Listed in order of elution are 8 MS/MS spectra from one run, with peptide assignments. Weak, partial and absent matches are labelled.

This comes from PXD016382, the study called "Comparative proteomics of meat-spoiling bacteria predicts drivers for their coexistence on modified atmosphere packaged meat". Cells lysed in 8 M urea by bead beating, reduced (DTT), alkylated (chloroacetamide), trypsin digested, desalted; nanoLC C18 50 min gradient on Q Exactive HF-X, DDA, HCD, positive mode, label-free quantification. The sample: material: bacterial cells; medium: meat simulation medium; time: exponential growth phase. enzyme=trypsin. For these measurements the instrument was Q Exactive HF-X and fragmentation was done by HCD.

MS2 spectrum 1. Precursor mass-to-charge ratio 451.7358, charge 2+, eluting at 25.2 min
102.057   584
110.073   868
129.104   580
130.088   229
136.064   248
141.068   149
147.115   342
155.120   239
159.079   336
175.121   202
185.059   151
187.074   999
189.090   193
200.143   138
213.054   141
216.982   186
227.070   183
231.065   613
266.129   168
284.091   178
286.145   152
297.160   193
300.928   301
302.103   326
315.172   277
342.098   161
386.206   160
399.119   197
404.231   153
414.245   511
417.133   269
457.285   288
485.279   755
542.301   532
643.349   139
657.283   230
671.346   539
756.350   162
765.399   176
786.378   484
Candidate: HQNYNVK, 65%
Peak labels:
102.057   584 <none>
110.073   868 <immonium H>
129.104   580 <y1-18>
130.088   229 <y1-17>
136.064   248 <none>
141.068   149 <none>
147.115   342 <y1>
155.120   239 <none>
159.079   336 <none>
175.121   202 <none>
185.059   151 <none>
187.074   999 <none>
189.090   193 <none>
200.143   138 <none>
213.054   141 <none>
216.982   186 <none>
227.070   183 <none>
231.065   613 <none>
266.129   168 <b2>
284.091   178 <none>
286.145   152 <none>
297.160   193 <none>
300.928   301 <none>
302.103   326 <none>
315.172   277 <none>
342.098   161 <none>
386.206   160 <none>
399.119   197 <none>
404.231   153 <none>
414.245   511 <none>
417.133   269 <none>
457.285   288 <none>
485.279   755 <none>
542.301   532 <none>
643.349   139 <none>
657.283   230 <b5>
671.346   539 <none>
756.350   162 <b6>
765.399   176 <y6>
786.378   484 <none>

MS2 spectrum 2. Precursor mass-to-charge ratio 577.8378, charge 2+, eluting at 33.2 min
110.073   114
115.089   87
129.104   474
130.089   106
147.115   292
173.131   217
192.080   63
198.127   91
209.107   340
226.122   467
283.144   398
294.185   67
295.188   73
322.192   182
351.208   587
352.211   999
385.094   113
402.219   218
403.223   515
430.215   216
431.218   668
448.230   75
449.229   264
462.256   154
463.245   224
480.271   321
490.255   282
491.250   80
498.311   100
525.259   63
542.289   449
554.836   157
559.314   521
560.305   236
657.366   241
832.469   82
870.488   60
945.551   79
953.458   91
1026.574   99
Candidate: KGVNVPNAS[+27.9949]IK, 70%
Peak labels:
110.073   114 <none>
115.089   87 <none>
129.104   474 <y1-18>
130.089   106 <y1-17>
147.115   292 <y1>
173.131   217 <none>
192.080   63 <none>
198.127   91 <none>
209.107   340 <none>
226.122   467 <none>
283.144   398 <none>
294.185   67 <none>
295.188   73 <none>
322.192   182 <none>
351.208   587 <none>
352.211   999 <none>
385.094   113 <none>
402.219   218 <none>
403.223   515 <none>
430.215   216 <none>
431.218   668 <none>
448.230   75 <none>
449.229   264 <none>
462.256   154 <none>
463.245   224 <none>
480.271   321 <none>
490.255   282 <none>
491.250   80 <none>
498.311   100 <b5>
525.259   63 <none>
542.289   449 <none>
554.836   157 <none>
559.314   521 <none>
560.305   236 <none>
657.366   241 <y6>
832.469   82 <none>
870.488   60 <y8>
945.551   79 <none>
953.458   91 <none>
1026.574   99 <y10>

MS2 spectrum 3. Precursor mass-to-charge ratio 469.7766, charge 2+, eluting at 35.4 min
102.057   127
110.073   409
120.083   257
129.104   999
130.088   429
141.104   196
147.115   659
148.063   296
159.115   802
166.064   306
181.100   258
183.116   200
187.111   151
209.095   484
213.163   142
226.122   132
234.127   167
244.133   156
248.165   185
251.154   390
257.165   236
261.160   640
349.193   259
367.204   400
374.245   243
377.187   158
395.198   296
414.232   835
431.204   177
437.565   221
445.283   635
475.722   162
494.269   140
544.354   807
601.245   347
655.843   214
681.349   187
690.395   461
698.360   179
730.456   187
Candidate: [-18.0106]-EPSVVAINK, 70%
Peak labels:
102.057   127 <immonium E>
110.073   409 <none>
120.083   257 <none>
129.104   999 <y1-18>
130.088   429 <y1-17>
141.104   196 <none>
147.115   659 <y1>
148.063   296 <none>
159.115   802 <none>
166.064   306 <none>
181.100   258 <a2>
183.116   200 <none>
187.111   151 <none>
209.095   484 <b2>
213.163   142 <none>
226.122   132 <none>
234.127   167 <none>
244.133   156 <y2-17>
248.165   185 <none>
251.154   390 <none>
257.165   236 <none>
261.160   640 <y2>
349.193   259 <none>
367.204   400 <a4>
374.245   243 <y3>
377.187   158 <b4-18>
395.198   296 <b4>
414.232   835 <none>
431.204   177 <none>
437.565   221 <none>
445.283   635 <y4>
475.722   162 <none>
494.269   140 <b5>
544.354   807 <y5>
601.245   347 <none>
655.843   214 <none>
681.349   187 <none>
690.395   461 <none>
698.360   179 <none>
730.456   187 <y7>

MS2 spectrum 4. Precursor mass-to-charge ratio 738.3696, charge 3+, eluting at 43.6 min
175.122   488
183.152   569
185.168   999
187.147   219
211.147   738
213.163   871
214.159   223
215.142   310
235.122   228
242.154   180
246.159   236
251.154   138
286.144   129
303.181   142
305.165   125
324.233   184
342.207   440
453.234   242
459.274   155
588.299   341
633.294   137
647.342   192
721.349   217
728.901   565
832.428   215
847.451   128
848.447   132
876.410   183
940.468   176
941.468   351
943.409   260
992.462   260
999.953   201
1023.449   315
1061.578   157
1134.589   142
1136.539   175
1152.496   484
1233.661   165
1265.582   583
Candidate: QLVFNAM[+15.9949]KELGYEPN[-17.0265]YAAR, 25%
Peak labels:
175.122   488 <y1>
183.152   569 <none>
185.168   999 <none>
187.147   219 <none>
211.147   738 <none>
213.163   871 <none>
214.159   223 <a2>
215.142   310 <none>
235.122   228 <none>
242.154   180 <b2>
246.159   236 <y2>
251.154   138 <none>
286.144   129 <none>
303.181   142 <none>
305.165   125 <none>
324.233   184 <none>
342.207   440 <none>
453.234   242 <none>
459.274   155 <none>
588.299   341 <none>
633.294   137 <y11^2>
647.342   192 <none>
721.349   217 <none>
728.901   565 <none>
832.428   215 <none>
847.451   128 <none>
848.447   132 <none>
876.410   183 <none>
940.468   176 <none>
941.468   351 <none>
943.409   260 <none>
992.462   260 <none>
999.953   201 <none>
1023.449   315 <y9>
1061.578   157 <none>
1134.589   142 <none>
1136.539   175 <y10>
1152.496   484 <none>
1233.661   165 <none>
1265.582   583 <y11>

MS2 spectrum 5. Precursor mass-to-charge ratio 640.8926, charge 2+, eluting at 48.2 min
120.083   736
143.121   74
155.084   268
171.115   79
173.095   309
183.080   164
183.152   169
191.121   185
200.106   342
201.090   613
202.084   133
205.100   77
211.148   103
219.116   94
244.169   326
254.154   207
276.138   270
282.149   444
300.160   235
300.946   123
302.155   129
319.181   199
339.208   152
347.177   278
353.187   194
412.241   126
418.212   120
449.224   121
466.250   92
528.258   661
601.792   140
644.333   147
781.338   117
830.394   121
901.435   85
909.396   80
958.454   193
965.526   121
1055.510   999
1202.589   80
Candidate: none found

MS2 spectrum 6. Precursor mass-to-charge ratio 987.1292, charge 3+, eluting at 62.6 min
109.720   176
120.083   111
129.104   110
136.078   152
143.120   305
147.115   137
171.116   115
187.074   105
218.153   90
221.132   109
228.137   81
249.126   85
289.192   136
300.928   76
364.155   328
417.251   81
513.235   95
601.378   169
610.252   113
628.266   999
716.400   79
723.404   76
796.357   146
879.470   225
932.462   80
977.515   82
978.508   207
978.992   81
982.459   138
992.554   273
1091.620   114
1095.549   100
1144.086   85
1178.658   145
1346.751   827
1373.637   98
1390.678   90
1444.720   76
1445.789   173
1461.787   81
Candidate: GIGENDTEEALEYFTDELQDEHLYK selected as M+1, 40%
Peak labels:
109.720   176 <none>
120.083   111 <immonium F>
129.104   110 <none>
136.078   152 <immonium Y>
143.120   305 <a2>
147.115   137 <y1>
171.116   115 <b2>
187.074   105 <none>
218.153   90 <none>
221.132   109 <none>
228.137   81 <b3>
249.126   85 <none>
289.192   136 <none>
300.928   76 <none>
364.155   328 <none>
417.251   81 <none>
513.235   95 <none>
601.378   169 <none>
610.252   113 <none>
628.266   999 <none>
716.400   79 <none>
723.404   76 <none>
796.357   146 <none>
879.470   225 <none>
932.462   80 <y7>
977.515   82 <none>
978.508   207 <none>
978.992   81 <none>
982.459   138 <none>
992.554   273 <none>
1091.620   114 <none>
1095.549   100 <none>
1144.086   85 <none>
1178.658   145 <none>
1346.751   827 <none>
1373.637   98 <y11-17>
1390.678   90 <none>
1444.720   76 <none>
1445.789   173 <none>
1461.787   81 <none>

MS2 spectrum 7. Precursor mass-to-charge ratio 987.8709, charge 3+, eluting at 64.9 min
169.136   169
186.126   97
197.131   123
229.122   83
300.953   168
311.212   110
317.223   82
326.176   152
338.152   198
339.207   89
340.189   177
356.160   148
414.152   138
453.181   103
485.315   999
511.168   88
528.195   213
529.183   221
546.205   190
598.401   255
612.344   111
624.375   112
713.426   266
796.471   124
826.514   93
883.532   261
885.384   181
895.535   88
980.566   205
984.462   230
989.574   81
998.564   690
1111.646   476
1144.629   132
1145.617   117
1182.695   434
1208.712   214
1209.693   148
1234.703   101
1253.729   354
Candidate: EGGGMNPELVGKPVETLAAIS[+27.9949]GLDIPAGIK, 40%
Peak labels:
169.136   169 <internal PV-28>
186.126   97 <internal GK>
197.131   123 <internal PV>
229.122   83 <internal VE>
300.953   168 <none>
311.212   110 <none>
317.223   82 <y3>
326.176   152 <internal PVE>
338.152   198 <none>
339.207   89 <internal IPAG>
340.189   177 <internal PEL>
356.160   148 <none>
414.152   138 <b5-18>
453.181   103 <none>
485.315   999 <y5>
511.168   88 <none>
528.195   213 <b6-18>
529.183   221 <b6-17>
546.205   190 <b6>
598.401   255 <y6>
612.344   111 <none>
624.375   112 <none>
713.426   266 <y7>
796.471   124 <none>
826.514   93 <y8>
883.532   261 <y9>
885.384   181 <b9>
895.535   88 <none>
980.566   205 <y20-18^2>
984.462   230 <b10>
989.574   81 <y20^2>
998.564   690 <y10>
1111.646   476 <y11>
1144.629   132 <none>
1145.617   117 <none>
1182.695   434 <y12>
1208.712   214 <y24^2>
1209.693   148 <none>
1234.703   101 <none>
1253.729   354 <y13>

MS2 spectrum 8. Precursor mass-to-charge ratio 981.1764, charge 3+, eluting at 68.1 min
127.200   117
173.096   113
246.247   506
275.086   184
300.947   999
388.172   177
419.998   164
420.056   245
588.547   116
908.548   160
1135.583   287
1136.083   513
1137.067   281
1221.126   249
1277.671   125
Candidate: C[+57.0215]NLLGLPVITATQMLDSMQN[+0.9840]NPRPTR, 15% or C[+57.0215]NLLGLPVITATQMLDSMQNN[+0.9840]PRPTR, 15%
The peaks do not settle the modification site.
Peak labels, assuming the first:
127.200   117 <none>
173.096   113 <none>
246.247   506 <none>
275.086   184 <b2>
300.947   999 <none>
388.172   177 <b3>
419.998   164 <none>
420.056   245 <none>
588.547   116 <none>
908.548   160 <none>
1135.583   287 <none>
1136.083   513 <y20^2>
1137.067   281 <none>
1221.126   249 <y22^2>
1277.671   125 <y23^2>